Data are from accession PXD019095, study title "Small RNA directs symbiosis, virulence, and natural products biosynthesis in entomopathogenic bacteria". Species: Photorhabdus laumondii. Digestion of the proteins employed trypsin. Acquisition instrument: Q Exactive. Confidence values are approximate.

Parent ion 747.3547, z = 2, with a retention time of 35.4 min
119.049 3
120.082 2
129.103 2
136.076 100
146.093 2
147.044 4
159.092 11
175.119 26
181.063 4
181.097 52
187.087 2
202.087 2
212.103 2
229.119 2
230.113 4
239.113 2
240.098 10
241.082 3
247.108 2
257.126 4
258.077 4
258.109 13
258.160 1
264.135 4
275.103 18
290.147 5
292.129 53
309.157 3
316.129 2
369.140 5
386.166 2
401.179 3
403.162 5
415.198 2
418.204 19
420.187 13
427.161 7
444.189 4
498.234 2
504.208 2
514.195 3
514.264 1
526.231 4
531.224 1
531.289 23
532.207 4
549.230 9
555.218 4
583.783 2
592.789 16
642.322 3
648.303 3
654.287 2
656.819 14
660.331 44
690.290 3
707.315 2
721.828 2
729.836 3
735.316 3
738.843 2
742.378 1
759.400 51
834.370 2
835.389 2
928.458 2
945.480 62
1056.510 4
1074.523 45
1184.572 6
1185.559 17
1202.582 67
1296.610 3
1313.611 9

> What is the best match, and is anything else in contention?
YQQEWVEIQDR - secure, 99%

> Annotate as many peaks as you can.
136.08 is imm. Y | 1202.58 is y9 | 945.48 is y7 | 292.13 is b2 | 759.40 is y6 | 1074.52 is y8 | 660.33 is y5 | 175.12 is y1 | 531.29 is y4 | 418.20 is y3 | 275.10 is b2-NH3 | 1185.56 is y9-NH3 | 592.79 is y9-H2O++ | 656.82 is y10-H2O++ | 420.19 is b3 | 258.11 is int QE | 159.09 is imm. W | 240.10 is int QE-H2O | 549.23 is b4 | 1313.61 is y10-NH3 | 1184.57 is y9-H2O | 403.16 is b3-NH3 | 290.15 is y2 | 257.13 is int QQ | 532.21 is b4-NH3 | 230.11 is int QE-CO | 264.14 is a2 | 1056.51 is y8-H2O | 444.19 is int QEW | 735.32 is b5 | 642.32 is y5-H2O | 401.18 is y3-NH3 | 415.20 is int EWV | 386.17 is int QQE | 316.13 is int EW | 928.46 is y7-NH3 | 738.84 is precursor-NH3++ | 229.12 is int VE | 707.32 is a5 | 514.26 is y4-NH3 | 531.22 is b4-H2O | 742.38 is y6-NH3

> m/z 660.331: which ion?
The peak at m/z 660.331 is the ion y5, which here means the last 5 residues (EIQDR), charge 1+.

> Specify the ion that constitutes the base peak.
Ion: imm. Y. m/z: 136.076. Corresponds to the immonium ion of tyrosine.